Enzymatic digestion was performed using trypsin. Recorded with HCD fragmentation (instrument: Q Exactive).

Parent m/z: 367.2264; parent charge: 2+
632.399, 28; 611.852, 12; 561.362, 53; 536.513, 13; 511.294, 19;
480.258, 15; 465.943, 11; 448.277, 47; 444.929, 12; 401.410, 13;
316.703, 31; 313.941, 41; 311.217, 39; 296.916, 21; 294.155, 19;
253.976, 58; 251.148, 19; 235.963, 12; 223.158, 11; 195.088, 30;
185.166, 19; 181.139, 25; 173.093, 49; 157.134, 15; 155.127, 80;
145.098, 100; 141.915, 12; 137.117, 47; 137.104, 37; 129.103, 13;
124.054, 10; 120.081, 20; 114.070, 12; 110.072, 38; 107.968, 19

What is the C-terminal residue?
That is lysine (K).

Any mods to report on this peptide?
Yes, this peptide has a heavy SILAC label on K7.

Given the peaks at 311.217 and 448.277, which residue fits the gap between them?
Gap of 137.060 observed, consistent with residue mass 137.059 for histidine (H).

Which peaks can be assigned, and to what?
- imm. H, 110.072
- y1-H2O, 137.117
- a2, 145.098
- y1, 155.127
- b2, 173.093
- internal HG, 195.088
- internal HGV, 294.155
- y3, 311.217
- y6^2+, 316.703
- y4, 448.277
- b5, 480.258
- y5, 561.362
- y6, 632.399

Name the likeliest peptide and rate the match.
TALHGVK[Label:13C(6)15N(2)]
Conf.: firm, 99%
Alternative assignments: none

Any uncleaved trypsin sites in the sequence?
Zero missed sites.

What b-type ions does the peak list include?
b2 and b5.

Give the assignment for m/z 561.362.
Ion y5 is the peak at m/z 561.362: the last 5 residues (LHGVK), charge 1+.